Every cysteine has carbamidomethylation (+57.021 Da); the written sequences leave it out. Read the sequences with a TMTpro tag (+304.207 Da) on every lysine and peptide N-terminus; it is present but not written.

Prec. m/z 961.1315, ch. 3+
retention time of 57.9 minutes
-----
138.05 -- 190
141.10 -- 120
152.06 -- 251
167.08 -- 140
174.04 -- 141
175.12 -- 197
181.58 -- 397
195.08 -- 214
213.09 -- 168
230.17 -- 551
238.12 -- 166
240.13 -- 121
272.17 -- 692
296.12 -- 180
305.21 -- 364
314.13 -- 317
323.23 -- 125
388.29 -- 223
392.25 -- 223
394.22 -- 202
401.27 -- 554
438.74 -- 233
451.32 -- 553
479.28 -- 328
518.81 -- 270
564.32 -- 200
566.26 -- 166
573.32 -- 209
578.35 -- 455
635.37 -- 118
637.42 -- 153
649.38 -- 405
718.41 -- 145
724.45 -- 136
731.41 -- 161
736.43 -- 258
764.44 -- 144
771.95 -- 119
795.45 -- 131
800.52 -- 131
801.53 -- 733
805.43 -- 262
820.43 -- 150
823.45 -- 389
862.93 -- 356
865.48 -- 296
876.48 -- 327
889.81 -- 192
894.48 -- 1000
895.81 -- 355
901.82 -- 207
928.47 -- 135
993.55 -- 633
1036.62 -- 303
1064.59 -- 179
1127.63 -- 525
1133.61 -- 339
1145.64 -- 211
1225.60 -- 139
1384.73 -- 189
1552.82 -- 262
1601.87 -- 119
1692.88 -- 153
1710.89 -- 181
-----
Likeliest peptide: SSVASSAVAS[+79.9663]PAEQPCS[+79.9663]PKPR
Conf.: 0.99
Mods: phosphorylation on S10 and phosphorylation on S17
Monoisotopic mass: 2880.3739 Da
Intensity explained: 50%
Cleavages seen: 12 of 20
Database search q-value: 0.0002
Species: Mus musculus
Order not fixed by the main ion series: S10-Q14, P15-S17, P18-K19
Interpreted peaks: 175.12 = y1 | 272.17 = y2 | 305.21 = intact tag | 392.25 = b1 | 401.27 = y4^2+ | 479.28 = b2 | 564.32 = y7-H3PO4^2+ | 578.35 = b3 | 649.38 = b4 | 718.41 = b5-H2O | 795.45 = a6 | 801.53 = y4 | 805.43 = b6-H2O | 823.45 = b6 | 876.48 = b7-H2O | 894.48 = b7 | 928.47 = precursor-H3PO4^3+ | 993.55 = b8 | 1064.59 = b9 | 1127.63 = y7-H3PO4 | 1133.61 = b10-H3PO4 | 1225.60 = y7 | 1384.73 = y9-H3PO4 | 1552.82 = y11-H3PO4

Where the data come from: Origin (species): Mus musculus. Recorded for this sample: material: chondrocytes; extract: phosphopeptide enriched (Fe-NTA); fraction: 04. The sample was digested using trypsin. Spectra were acquired on Orbitrap Fusion Lumos.